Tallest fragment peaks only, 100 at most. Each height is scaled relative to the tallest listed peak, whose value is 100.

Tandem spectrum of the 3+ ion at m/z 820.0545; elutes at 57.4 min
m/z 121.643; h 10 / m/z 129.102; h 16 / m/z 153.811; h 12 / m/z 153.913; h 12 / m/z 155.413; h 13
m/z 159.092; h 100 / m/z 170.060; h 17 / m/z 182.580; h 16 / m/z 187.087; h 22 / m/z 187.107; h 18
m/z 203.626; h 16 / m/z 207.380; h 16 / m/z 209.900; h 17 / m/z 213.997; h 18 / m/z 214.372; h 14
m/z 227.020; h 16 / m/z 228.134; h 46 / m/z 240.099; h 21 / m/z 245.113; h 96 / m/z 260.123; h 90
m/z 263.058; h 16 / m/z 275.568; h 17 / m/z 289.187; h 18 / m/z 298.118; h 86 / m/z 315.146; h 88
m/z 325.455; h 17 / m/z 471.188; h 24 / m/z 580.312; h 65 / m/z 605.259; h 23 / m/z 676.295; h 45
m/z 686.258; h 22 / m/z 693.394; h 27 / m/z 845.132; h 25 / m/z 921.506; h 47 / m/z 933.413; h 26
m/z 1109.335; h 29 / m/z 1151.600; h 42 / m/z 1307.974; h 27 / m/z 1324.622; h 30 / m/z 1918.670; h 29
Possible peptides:
1) KM[Oxidation]EEAAQEQM[Oxidation]VTEEVLYQAAK [highly likely]
PTMs: oxidation on M2 and oxidation on M10; Formula: C103H168N26O39S2; Monoisotopic mass: 2457.1403 Da; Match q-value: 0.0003; Neutral mass: 2457.142 Da; Residues the ladder does not order: K1-A5, Q7-E8, Q9-V11, T12-E13, E14-V15, Y17-Q18, A19-K21
Assignments:
129.102 y1-H2O
289.187 y3
580.312 y5
605.259 b5
676.295 b6
693.394 y6
921.506 y8
933.413 b8
1151.600 y10

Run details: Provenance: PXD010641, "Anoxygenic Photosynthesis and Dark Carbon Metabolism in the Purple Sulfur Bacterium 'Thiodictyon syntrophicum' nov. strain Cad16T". Organism of origin: Candidatus Thiodictyon syntrophicum str. Cad16. Cell pellets lysed in sodium deoxycholate, sonicated, digested with iST kit; nanoLC C18 column, Q Exactive DDA, label-free quantification with MaxQuant. Sample conditions: strain: Cad16T; genome: GCA_002813775.1; material: cells from in situ dialysis bag culture; medium: autotrophic Pfennig's medium II; setting: Lake Cadagno chemocline, in situ. Digestion: trypsin. MS instrument: Q Exactive | fragmentation: HCD.